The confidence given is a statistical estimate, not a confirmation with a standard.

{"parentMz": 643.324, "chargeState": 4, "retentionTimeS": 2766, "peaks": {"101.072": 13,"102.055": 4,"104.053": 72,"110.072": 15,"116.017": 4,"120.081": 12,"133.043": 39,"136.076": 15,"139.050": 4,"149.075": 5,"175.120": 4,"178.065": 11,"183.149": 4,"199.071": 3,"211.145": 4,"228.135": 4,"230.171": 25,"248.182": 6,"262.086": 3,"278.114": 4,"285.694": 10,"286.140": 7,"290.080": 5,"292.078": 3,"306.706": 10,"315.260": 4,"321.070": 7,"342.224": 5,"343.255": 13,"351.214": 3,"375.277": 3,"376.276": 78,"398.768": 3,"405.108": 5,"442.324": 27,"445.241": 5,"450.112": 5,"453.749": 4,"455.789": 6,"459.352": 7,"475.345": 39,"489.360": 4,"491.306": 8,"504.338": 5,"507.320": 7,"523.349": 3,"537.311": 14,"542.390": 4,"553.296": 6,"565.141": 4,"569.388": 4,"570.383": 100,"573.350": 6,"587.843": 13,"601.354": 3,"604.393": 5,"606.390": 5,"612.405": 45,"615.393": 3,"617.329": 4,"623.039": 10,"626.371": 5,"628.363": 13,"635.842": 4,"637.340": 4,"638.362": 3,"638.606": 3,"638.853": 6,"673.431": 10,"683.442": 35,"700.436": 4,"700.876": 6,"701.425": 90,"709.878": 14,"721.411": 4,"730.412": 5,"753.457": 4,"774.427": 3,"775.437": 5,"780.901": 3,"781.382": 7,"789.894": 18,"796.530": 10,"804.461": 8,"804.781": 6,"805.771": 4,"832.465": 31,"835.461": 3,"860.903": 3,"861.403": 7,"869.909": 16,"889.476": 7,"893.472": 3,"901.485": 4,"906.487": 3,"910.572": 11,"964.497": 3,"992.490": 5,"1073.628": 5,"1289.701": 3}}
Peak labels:
imm. Q: 101.072
imm. E: 102.055
imm. M: 104.053
imm. H: 110.072
imm. C(cam): 133.043
imm. Y: 136.076
VQ internal: 228.135
intact tag: 230.171
C[Carbamidomethyl]E-CO internal: 262.086
YN internal: 278.114
C[Carbamidomethyl]E internal: 290.080
MC[Carbamidomethyl] internal: 292.078
y3++: 306.706
a1: 315.260
C[Carbamidomethyl]C[Carbamidomethyl] internal: 321.070
y4++: 342.224
b1: 343.255
y1: 376.276
y5++: 398.768
C[Carbamidomethyl]ED internal: 405.108
b2: 442.324
C[Carbamidomethyl]C[Carbamidomethyl]E internal: 450.112
y6++: 455.789
y2: 475.345
a3: 542.390
C[Carbamidomethyl]C[Carbamidomethyl]ED internal: 565.141
b3: 570.383
y8++: 587.843
y3: 612.405
a4: 673.431
y4: 683.442
y10-H2O++: 700.876
b4: 701.425
y10++: 709.878
y11-NH3++: 781.382
y11++: 789.894
y5: 796.530
b5: 832.465
y12-H2O++: 860.903
y12-NH3++: 861.403
y12++: 869.909
y6: 910.572
a6: 964.497
b6: 992.490
y7: 1073.628
y9: 1289.701
Candidate sequences:
1. [TMT6plex]-LVQMMC[Carbamidomethyl]C[Carbamidomethyl]EDTYNLAHVK[TMT6plex] (99%)
Elemental formula: C104[13C]8H182N26[15N]2O32S4 | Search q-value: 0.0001 | Source protein: Serpin family B member 9 (Serpinb9, A0A8I6A0T8) | Protein positions: 216-232 | Neutral mass: 2569.267 Da | Stretches of unproven order: none

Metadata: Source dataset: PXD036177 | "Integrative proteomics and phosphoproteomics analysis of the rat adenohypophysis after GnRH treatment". Species: Rattus norvegicus. Experimental condition: material: adenohypophysis; multiplexed conditions: negative control and GnRH (gonadorelin) treated. Digestion of the proteins employed trypsin. The measurements used Q Exactive HF as the mass spectrometer and HCD for fragmentation.